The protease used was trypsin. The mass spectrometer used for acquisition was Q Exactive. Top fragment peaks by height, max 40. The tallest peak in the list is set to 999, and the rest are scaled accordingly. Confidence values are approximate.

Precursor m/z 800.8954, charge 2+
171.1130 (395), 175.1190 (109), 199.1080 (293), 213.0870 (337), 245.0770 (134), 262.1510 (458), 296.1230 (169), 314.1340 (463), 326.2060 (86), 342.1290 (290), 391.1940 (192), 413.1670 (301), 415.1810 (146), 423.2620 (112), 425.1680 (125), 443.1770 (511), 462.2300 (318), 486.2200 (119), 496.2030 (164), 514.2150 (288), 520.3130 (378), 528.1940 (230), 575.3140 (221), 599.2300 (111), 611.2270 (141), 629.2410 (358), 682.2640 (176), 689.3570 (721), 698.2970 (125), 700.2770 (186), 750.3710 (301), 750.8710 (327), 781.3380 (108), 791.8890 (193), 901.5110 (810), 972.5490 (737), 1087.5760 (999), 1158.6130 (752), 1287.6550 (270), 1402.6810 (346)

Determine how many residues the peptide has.
A total of 15 residues.

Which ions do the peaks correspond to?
{"175.1190": "y(1) +R", "262.1510": "y(2) +S", "391.1940": "y(3) +E", "462.2300": "y(4) +A", "575.3140": "y(5) +L", "689.3570": "y(6) +N", "901.5110": "y(8) +VL", "972.5490": "y(9) +A", "1087.5760": "y(10) +D", "1158.6130": "y(11) +A", "1287.6550": "y(12) +E", "1402.6810": "y(13) +D", "750.3710": "y(14)²⁺ +P", "199.1080": "b(2) +TP", "314.1340": "b(3) +D", "443.1770": "b(4) +E", "514.2150": "b(5) +A", "629.2410": "b(6) +D", "700.2770": "b(7) +A", "296.1230": "b(3)-H2O", "425.1680": "b(4)-H2O", "496.2030": "b(5)-H2O", "611.2270": "b(6)-H2O", "682.2640": "b(7)-H2O", "781.3380": "b(8)-H2O", "171.1130": "a(2)", "415.1810": "a(4)", "486.2200": "a(5)", "791.8890": "p-H2O²⁺", "213.0870": "internal-PD", "245.0770": "internal-DE", "342.1290": "internal-PDE", "413.1670": "internal-PDEA", "528.1940": "internal-PDEAD", "599.2300": "internal-PDEADA", "750.8710": "y(14)²⁺ iso1"}

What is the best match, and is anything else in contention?
TPDEADAVLNLAESR
Certainty: very strong

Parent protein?
LPS-assembly lipoprotein LptE (lptE, A0AAW9D1M5, Burkholderia thailandensis), residues 62 to 76.

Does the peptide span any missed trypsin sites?
None.

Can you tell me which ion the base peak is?
m/z 1087.5760 is assigned as y(10), that is, the last 10 residues (DAVLNLAESR), charge 1+.

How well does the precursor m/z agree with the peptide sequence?
Theoretical m/z 800.8943; mass error +1.4 ppm.